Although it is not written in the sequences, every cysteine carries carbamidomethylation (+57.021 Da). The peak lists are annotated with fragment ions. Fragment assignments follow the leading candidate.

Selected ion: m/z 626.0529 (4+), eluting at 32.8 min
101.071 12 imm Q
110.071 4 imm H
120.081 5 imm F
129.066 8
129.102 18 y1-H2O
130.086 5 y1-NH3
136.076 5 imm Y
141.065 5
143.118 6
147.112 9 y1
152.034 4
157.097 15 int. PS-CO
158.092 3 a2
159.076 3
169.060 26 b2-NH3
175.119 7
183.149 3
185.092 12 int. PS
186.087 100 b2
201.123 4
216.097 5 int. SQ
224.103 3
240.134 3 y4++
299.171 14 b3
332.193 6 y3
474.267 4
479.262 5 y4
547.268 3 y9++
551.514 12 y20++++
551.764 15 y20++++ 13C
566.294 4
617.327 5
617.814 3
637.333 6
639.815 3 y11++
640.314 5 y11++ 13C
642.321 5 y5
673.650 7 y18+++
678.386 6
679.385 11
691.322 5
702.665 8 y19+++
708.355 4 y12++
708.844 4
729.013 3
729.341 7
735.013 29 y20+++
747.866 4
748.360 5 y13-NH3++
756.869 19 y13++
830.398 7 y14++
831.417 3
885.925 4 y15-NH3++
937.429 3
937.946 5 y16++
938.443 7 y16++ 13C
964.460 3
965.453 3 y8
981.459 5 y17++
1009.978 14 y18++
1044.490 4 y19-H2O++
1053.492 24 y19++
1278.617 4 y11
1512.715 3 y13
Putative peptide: GQLPSGSSQFPHGQKGQ[Deamidated]HYFGQK
Match confidence: 0.60
Alternative assignments: GQLPSGSSQFPHGQ[Deamidated]KGQHYFGQK 0.40
Same sequence; the site is what is uncertain.
Protein: Semenogelin-2 (SEMG2, Q02383)
Position in protein: 30-52
Neutral mass: 2500.182 Da

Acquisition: In terms of species, the sample is from Homo sapiens. Experimental condition: material: ejaculated spermatozoa. Proteolysis was carried out with trypsin. Acquired with HCD fragmentation.